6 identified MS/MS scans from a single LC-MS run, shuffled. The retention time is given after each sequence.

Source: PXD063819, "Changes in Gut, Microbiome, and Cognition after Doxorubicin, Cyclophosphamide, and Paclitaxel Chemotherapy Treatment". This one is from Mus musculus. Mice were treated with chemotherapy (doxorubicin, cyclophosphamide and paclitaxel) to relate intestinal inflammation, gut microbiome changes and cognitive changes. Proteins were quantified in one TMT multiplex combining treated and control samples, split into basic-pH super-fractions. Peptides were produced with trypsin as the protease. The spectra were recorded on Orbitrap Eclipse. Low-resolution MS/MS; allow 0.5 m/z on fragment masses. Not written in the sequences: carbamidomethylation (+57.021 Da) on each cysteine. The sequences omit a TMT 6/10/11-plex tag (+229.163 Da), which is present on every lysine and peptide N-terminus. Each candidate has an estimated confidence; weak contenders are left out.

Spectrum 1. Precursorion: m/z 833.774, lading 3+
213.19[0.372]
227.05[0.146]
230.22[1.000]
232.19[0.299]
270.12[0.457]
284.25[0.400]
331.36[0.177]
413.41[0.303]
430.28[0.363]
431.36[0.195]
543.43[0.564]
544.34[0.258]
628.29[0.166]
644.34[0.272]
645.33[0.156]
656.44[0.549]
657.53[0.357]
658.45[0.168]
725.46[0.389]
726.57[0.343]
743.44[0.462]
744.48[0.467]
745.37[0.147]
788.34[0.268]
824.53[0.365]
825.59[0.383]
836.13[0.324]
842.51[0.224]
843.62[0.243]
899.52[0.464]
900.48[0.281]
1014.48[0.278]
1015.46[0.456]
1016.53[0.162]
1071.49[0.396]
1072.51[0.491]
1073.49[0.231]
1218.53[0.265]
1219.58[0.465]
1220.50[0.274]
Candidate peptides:
  TVLLSVGPDAVFGPEGSPWEGR - near certain
Interpreted peaks:
b(3): 543.43
b(4): 656.44
b(7): 899.52
b(5) or b(13)(2+): 743.44
y(10): 1071.49
b(5)-H2O: 725.46
b(6)-H2O: 824.53
b(2): 430.28
y(2): 232.19
b(7) M+1: 900.48
y(9): 1014.48
y(5): 644.34
y(7): 788.34
y(11): 1218.53
b(3) M+1: 544.34
b(6): 842.51
b(1): 331.36
Elution time: 60.6 minutes

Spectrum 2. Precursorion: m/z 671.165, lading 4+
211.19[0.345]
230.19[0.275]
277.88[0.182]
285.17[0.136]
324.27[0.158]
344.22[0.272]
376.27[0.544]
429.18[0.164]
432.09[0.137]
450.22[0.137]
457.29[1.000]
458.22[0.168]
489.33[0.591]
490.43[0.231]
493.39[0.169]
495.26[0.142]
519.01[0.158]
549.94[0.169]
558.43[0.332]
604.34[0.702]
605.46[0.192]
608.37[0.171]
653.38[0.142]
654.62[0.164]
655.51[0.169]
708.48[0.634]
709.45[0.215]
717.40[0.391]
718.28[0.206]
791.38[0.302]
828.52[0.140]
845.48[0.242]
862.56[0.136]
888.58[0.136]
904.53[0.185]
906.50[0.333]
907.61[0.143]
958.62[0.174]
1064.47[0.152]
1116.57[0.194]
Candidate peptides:
  NLPPGPTPLPIIGNILQLDLK - near certain
Interpreted peaks:
b(2): 457.29
y(3): 604.34
b(5): 708.48
y(2): 489.33
y(1): 376.27
y(4): 717.40
b(7): 906.50
b(1): 344.22
y(5): 845.48
y(2) M+1: 490.43
b(5) M+1: 709.45
y(4) M+1: 718.28
b(9): 1116.57
y(3) M+1: 605.46
b(3)(2+): 277.88
y(6): 958.62
b(2) M+1: 458.22
y(18)(2+): 1064.47
b(7) M+1: 907.61
y(5)-NH3: 828.52
y(14)(2+) or b(7)-H2O: 888.58
b(15)(2+): 862.56
Elution time: 65.2 minutes

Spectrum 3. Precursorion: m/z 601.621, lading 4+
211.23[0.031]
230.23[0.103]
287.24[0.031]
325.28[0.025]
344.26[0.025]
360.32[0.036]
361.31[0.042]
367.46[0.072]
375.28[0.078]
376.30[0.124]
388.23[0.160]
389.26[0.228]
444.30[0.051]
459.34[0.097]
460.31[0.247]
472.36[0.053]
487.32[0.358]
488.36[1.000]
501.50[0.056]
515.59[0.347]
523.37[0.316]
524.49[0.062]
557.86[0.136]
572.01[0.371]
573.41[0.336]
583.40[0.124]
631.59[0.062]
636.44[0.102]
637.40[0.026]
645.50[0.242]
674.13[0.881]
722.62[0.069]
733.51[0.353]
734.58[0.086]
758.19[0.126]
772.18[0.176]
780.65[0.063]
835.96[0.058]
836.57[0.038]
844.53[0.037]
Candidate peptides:
  IAKEEIFGPVQPLFK - near certain
Interpreted peaks:
b(8)(2+): 674.13
b(6)(2+): 572.01
y(4): 733.51
b(5)(2+): 515.59
y(2): 523.37
b(7)(2+): 645.50
b(10)(2+): 772.18
y(8)(2+): 557.86
y(1): 376.30
y(3): 636.44
y(4) M+1: 734.58
y(4)(2+): 367.46
b(9)(2+): 722.62
y(9)(2+): 631.59
y(2) M+1: 524.49
b(11)(2+): 835.96
y(5)-NH3: 844.53
y(3) M+1: 637.40
Elution time: 54.1 minutes

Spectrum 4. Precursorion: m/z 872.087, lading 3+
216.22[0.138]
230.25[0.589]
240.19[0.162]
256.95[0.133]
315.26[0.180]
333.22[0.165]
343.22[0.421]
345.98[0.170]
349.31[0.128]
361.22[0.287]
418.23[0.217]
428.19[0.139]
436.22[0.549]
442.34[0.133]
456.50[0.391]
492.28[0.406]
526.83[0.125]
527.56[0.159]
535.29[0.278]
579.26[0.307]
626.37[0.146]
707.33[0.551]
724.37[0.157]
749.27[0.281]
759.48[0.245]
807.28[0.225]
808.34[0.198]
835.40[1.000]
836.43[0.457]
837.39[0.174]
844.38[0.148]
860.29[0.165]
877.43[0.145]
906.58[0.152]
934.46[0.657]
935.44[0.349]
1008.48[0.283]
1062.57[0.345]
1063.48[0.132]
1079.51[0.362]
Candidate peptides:
  MMSQQVQQSEEAMQTLVSSSR - near certain
Interpreted peaks:
b(5): 835.40
b(6): 934.46
b(4): 707.33
y(4): 436.22
b(5) M+1: 836.43
b(2): 492.28
y(10): 1079.51
b(6) M+1: 935.44
b(7): 1062.57
b(3): 579.26
b(1): 361.22
y(9): 1008.48
y(7): 749.27
y(5): 535.29
b(11)-H2O(2+): 759.48
y(4)-H2O or b(5)(2+): 418.23
a(1): 333.22
y(8): 877.43
b(7) M+1: 1063.48
y(3): 349.31
Elution time: 53.4 minutes

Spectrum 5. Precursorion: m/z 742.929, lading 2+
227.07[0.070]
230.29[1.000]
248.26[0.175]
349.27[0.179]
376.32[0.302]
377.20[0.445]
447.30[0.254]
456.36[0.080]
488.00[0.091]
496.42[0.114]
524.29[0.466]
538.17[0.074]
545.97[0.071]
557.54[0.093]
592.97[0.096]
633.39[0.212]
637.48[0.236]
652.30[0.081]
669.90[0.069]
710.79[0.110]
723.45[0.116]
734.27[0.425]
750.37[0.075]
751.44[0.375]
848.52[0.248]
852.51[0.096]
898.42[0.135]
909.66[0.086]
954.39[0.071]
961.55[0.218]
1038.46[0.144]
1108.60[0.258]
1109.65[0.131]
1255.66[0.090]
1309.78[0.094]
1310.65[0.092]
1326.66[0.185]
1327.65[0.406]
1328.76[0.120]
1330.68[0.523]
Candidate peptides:
  FFLNTGEAK - near certain
Interpreted peaks:
b(2): 524.29
b(1): 377.20
p-H2O(2+): 734.27
b(4): 751.44
y(1): 376.32
y(8): 1108.60
y(2): 447.30
y(6): 848.52
b(3): 637.48
y(7): 961.55
y(4): 633.39
a(1): 349.27
b(7): 1038.46
a(4): 723.45
a(2): 496.42
b(5): 852.51
b(6): 909.66
y(8)-H2O(2+): 545.97
Elution time: 42.0 minutes

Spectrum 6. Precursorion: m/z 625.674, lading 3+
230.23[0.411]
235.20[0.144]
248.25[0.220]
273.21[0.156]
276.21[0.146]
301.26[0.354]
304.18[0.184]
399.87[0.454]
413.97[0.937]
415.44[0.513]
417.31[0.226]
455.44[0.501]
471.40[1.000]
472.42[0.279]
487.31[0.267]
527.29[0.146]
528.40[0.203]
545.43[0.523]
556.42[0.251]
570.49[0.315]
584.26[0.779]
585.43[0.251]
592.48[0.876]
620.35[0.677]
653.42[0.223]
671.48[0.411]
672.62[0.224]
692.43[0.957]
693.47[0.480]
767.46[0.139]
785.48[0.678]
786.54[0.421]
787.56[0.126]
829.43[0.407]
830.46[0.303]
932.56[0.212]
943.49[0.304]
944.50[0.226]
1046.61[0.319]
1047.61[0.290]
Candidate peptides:
  ALGISNFNHFQIER - near certain
Interpreted peaks:
b(3): 471.40
y(5): 692.43
b(9)(2+): 592.48
b(6): 785.48
y(4): 545.43
y(6)(2+): 415.44
y(5) M+1: 693.47
b(5): 671.48
y(6): 829.43
b(1): 301.26
b(8): 1046.61
y(7): 943.49
a(4): 556.42
y(3): 417.31
y(7) M+1: 944.50
b(5) M+1: 672.62
b(5)-H2O: 653.42
b(7): 932.56
y(4)-NH3: 528.40
y(2): 304.18
a(1) or y(4)(2+): 273.21
y(4)-H2O: 527.29
b(6)-H2O: 767.46
Elution time: 40.9 minutes